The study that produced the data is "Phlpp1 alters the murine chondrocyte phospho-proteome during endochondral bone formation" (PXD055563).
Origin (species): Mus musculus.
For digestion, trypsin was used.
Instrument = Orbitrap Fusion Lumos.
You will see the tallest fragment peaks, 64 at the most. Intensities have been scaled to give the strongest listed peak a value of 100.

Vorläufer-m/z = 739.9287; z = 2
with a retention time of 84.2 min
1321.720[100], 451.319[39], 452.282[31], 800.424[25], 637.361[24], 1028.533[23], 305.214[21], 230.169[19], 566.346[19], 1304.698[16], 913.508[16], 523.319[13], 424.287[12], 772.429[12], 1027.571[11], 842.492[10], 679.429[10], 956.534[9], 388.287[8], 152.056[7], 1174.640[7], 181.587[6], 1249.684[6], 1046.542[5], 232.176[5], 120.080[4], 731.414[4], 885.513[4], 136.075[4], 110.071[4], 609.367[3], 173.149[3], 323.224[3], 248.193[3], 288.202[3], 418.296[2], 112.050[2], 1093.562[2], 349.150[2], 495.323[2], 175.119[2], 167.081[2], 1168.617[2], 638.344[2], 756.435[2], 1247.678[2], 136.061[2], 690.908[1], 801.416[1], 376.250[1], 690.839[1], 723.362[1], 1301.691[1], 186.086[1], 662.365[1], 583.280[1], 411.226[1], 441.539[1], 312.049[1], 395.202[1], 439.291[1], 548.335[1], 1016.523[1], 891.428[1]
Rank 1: [TMTpro]-FANYIDK[TMTpro] [0.99]
Modified residues: a TMTpro tag on the N-terminus and a TMTpro tag on K7 | Elemental formula: C57[13C]14H109N11[15N]4O18 | Error: +0.2 ppm | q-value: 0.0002 | Source protein: Vimentin (Vim, P20152) | Protein positions: 114-120 | Organism: Mus musculus | Neutral mass: 1477.843 Da
Fragment ions: 120.080 Imm-F, 136.075 Imm-Y, 186.086 int(AN), 305.214 intact tag, 349.150 int(ANY), 424.287 a1, 451.319 y1, 452.282 b1, 495.323 a2, 523.319 b2, 548.335 y2-H2O, 566.346 y2, 609.367 a3, 637.361 b3, 679.429 y3, 731.414 precursor-NH3^2, 772.429 a4, 800.424 b4, 842.492 y4, 885.513 a5, 913.508 b5, 956.534 y5, 1027.571 y6, 1028.533 b6